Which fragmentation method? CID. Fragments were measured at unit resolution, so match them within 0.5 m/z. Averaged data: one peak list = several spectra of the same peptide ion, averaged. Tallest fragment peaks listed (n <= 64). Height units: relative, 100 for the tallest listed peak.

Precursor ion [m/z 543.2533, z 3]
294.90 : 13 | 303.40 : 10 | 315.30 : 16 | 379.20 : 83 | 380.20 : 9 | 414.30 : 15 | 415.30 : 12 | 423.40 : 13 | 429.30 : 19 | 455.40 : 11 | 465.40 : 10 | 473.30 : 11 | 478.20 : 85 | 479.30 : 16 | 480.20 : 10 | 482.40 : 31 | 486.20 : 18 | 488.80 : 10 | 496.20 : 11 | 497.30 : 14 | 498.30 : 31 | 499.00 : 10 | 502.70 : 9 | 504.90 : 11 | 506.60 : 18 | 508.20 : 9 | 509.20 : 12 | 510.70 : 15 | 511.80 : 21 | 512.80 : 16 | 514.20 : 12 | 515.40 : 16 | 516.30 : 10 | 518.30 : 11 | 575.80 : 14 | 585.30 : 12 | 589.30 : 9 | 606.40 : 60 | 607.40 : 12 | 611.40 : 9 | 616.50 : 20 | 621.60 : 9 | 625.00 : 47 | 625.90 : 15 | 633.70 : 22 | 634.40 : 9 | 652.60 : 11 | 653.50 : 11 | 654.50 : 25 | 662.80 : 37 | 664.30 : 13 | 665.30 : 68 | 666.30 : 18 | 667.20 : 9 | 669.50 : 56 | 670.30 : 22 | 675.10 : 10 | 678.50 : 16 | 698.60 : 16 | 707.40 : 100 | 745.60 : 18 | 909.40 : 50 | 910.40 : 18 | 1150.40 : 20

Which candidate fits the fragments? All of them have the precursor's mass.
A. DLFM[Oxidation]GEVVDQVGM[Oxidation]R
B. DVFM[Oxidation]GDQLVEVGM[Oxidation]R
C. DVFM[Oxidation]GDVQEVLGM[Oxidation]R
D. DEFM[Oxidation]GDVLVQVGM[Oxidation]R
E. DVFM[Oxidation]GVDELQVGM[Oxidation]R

(E)

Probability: 99%
Assigned peaks: 379.20 is y3, 380.20 is y3 13C, 455.40 is b8++, 478.20 is y4, 479.30 is y4 13C, 482.40 is y8++, 502.70 is b9-H2O++, 509.20 is b4, 511.80 is b9++, 575.80 is b10++, 589.30 is y5-NH3, 606.40 is y5, 607.40 is y5 13C, 625.00 is y11-H2O++ or b11++, 665.30 is b6, 666.30 is b6 13C, 707.40 is y12++, 909.40 is b8, 910.40 is b8 13C